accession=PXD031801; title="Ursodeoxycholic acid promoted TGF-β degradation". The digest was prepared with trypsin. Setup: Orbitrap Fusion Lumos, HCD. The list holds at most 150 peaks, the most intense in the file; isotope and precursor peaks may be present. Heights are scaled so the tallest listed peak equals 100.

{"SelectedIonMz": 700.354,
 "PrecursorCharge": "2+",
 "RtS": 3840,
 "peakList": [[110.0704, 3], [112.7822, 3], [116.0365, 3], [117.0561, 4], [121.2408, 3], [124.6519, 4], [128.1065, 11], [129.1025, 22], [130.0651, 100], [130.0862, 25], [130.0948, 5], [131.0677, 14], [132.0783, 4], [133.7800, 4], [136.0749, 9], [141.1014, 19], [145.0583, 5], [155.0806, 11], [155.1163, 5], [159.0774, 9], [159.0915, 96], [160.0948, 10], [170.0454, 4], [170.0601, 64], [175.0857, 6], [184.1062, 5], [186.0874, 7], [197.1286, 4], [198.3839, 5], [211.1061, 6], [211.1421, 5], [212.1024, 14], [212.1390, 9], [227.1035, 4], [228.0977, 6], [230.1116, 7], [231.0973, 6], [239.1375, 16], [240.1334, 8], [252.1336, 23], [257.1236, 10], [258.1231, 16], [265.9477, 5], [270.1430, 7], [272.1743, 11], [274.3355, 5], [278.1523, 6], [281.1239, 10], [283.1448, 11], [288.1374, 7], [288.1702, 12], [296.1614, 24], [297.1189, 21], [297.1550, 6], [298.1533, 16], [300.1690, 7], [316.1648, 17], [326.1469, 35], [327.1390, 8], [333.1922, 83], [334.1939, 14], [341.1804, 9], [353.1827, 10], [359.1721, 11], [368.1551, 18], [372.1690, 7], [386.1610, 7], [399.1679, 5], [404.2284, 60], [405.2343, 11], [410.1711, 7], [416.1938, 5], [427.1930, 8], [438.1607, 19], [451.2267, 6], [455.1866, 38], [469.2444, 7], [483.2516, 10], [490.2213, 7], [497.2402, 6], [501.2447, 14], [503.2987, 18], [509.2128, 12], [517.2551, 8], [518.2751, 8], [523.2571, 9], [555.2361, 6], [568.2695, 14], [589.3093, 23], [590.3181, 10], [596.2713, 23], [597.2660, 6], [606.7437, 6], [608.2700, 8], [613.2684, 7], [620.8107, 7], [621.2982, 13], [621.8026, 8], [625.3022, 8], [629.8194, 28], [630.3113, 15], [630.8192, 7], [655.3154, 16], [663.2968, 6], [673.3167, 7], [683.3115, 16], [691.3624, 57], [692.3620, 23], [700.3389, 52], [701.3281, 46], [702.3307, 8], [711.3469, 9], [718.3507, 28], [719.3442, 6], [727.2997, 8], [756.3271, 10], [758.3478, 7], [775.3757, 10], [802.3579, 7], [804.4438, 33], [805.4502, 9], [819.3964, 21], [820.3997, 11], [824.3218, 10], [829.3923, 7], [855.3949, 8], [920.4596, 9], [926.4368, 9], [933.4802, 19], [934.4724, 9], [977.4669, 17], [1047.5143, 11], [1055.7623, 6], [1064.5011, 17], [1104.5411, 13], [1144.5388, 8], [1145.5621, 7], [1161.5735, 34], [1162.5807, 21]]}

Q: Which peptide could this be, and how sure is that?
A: [+27.9949]-LPGGNEIGMVAWK (90%)

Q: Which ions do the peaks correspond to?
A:
- y1-H2O, 129.1025
- y1-NH3, 130.0862
- imm. W, 159.0915
- imm. W M+1, 160.0948
- a2, 211.1421
- int. PGG, 212.1024
- b2, 239.1375
- b3-H2O, 278.1523
- int. GMV, 288.1374
- b3, 296.1614
- y2-NH3, 316.1648
- int. PGGN, 326.1469
- y2, 333.1922
- y2 M+1, 334.1939
- b4, 353.1827
- int. GMVA, 359.1721
- y3, 404.2284
- y3 M+1, 405.2343
- int. PGGNE, 455.1866
- y4, 503.2987
- a6, 568.2695
- b6, 596.2713
- y12-H2O++, 620.8107
- y12-NH3++, 621.2982
- y12-NH3++ M+1, 621.8026
- y12++, 629.8194
- y6, 691.3624
- y6 M+1, 692.3620
- y7, 804.4438
- y7 M+1, 805.4502
- y8, 933.4802
- y9, 1047.5143
- y10, 1104.5411
- y11-NH3, 1144.5388
- y11, 1161.5735
- y11 M+1, 1162.5807

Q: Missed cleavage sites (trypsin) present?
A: No site was missed.

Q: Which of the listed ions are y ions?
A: y2, y3, y4, y6, y7, y8, y9, y10, y11 and y12.

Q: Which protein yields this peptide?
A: Acetyl-CoA carboxylase 1 (Acaca, Q5SWU9), residues 1650 to 1662.